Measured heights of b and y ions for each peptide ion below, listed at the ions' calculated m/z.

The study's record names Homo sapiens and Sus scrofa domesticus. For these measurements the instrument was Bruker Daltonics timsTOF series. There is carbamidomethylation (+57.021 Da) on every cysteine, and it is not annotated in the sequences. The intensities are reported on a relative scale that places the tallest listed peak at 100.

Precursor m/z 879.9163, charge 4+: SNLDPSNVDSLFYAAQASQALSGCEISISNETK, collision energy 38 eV
446.243 80 (y8^2)
578.278 25 (y5)
662.806 100 (y12^2)
691.362 36 (y6)
728.321 95 (b7)
778.394 32 (y7)
1020.521 50 (y9)
1142.532 48 (b11)
1237.573 42 (y11)
1324.605 37 (y12)
1437.689 37 (y13)

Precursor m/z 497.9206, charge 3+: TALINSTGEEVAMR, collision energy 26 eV
286.176 44 (b3)
377.197 84 (y3)
399.260 53 (b4)
446.713 84 (y8^2)
476.265 61 (y4)
513.303 61 (b5)
600.335 83 (b6)
603.793 100 (y11^2)
605.308 62 (y5)
734.350 39 (y6)
758.404 91 (b8)
791.372 92 (y7)
887.447 56 (b9)
892.419 72 (y8)
979.451 23 (y9)
1016.490 78 (b10)
1093.494 79 (y10)

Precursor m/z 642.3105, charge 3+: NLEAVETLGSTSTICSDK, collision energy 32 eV
428.214 47 (b4)
509.202 66 (y4)
527.282 50 (b5)
622.286 100 (y5)
656.325 32 (b6)
723.334 41 (y6)
757.373 55 (b7)
810.366 57 (y7)
870.457 54 (b8)
911.414 36 (y8)
1055.467 41 (y10)
1398.642 53 (y13)

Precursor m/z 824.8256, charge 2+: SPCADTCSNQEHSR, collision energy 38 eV
345.123 52 (b3)
399.210 62 (y3)
416.160 100 (b4)
531.187 89 (b5)
632.234 93 (b6)
770.354 35 (y6)
792.265 54 (b7)
857.386 51 (y7)
879.297 34 (b8)
1017.417 42 (y8)
1118.464 49 (y9)
1233.491 28 (y10)
1304.528 49 (y11)
1387.500 24 (b12)
1464.559 59 (y12)

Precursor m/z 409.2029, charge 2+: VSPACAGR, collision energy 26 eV
232.140 100 (y2)
463.208 61 (y4)
534.245 66 (y5)
631.298 70 (y6)
718.330 45 (y7)

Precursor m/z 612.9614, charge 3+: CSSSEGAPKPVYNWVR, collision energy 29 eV
248.070 45 (b2)
335.102 100 (b3)
460.267 43 (y3)
467.251 63 (y7^2)
551.177 48 (b5)
643.854 51 (y11^2)
679.235 57 (b7)
737.373 50 (y5)
751.891 73 (y13^2)
795.407 90 (y14^2)
836.441 33 (y6)
838.923 50 (y15^2)
933.494 55 (y7)
1061.589 43 (y8)

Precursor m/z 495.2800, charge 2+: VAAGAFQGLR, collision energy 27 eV
299.171 33 (b4)
345.224 49 (y3)
473.283 95 (y4)
517.277 32 (b6)
620.352 61 (y5)
645.336 42 (b7)
691.389 39 (y6)
748.410 78 (y7)
819.447 100 (y8)
890.484 53 (y9)

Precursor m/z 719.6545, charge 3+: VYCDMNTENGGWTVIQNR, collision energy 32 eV
289.162 39 (y2)
365.714 61 (y6^2)
417.220 37 (y3)
458.754 46 (y7^2)
530.305 74 (y4)
629.373 38 (y5)
637.318 31 (y11^2)
669.237 35 (b5)
730.421 100 (y6)
783.280 33 (b6)
916.500 25 (y7)
973.521 37 (y8)
1013.370 36 (b8)
1030.543 54 (y9)
1144.586 26 (y10)
1184.435 22 (b10)
1241.456 10 (b11)

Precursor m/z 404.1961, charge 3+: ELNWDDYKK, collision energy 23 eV
219.639 100 (y3^2)
243.134 61 (b2)
275.208 64 (y2)
334.666 92 (y5^2)
438.271 69 (y3)
553.298 88 (y4)
658.283 64 (b5)
668.325 84 (y5)
854.404 31 (y6)
968.447 58 (y7)

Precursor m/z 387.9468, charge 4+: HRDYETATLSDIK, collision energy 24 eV
260.197 100 (y2)
286.632 89 (b4^2)
351.154 60 (b5^2)
375.224 87 (y3)
401.678 79 (b6^2)
409.194 77 (b3)
437.196 75 (b7^2)
462.256 44 (y4)
487.720 68 (b8^2)
544.262 48 (b9^2)
572.258 20 (b4)
575.340 60 (y5)
676.388 9 (y6)
701.300 75 (b5)
802.348 55 (b6)
873.385 77 (b7)
974.433 61 (b8)

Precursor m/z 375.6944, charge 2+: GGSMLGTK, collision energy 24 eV
248.160 54 (y2)
305.182 44 (y3)
333.123 38 (b4)
418.266 80 (y4)
549.307 100 (y5)
636.339 22 (y6)

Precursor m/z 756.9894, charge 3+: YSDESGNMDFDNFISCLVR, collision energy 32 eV
274.187 37 (y2)
366.130 51 (b3)
387.271 22 (y3)
495.172 33 (b4)
547.302 22 (y4)
582.204 24 (b5)
634.334 100 (y5)
635.816 31 (y10^2)
639.226 45 (b6)
747.418 23 (y6)
753.269 19 (b7)
884.309 14 (b8)
887.898 53 (y15^2)
894.487 27 (y7)
999.336 34 (b9)
1008.530 20 (y8)
1261.431 17 (b11)
1375.474 16 (b12)

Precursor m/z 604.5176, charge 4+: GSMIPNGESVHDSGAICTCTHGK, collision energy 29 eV
204.134 89 (y2)
389.185 11 (b4)
432.179 59 (y7^2)
442.241 35 (y4)
596.266 53 (y11^2)
602.271 25 (y5)
653.779 100 (y12^2)
703.319 57 (y6)
722.309 71 (y13^2)
815.359 93 (y15^2)
863.350 70 (y7)
908.391 97 (y17^2)
1013.939 33 (y19^2)
1104.492 29 (y10)

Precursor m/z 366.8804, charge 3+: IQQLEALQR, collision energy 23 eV
303.178 44 (y2)
370.208 32 (b3)
416.262 71 (y3)
483.293 25 (b4)
487.299 100 (y4)
616.341 44 (y5)
729.425 36 (y6)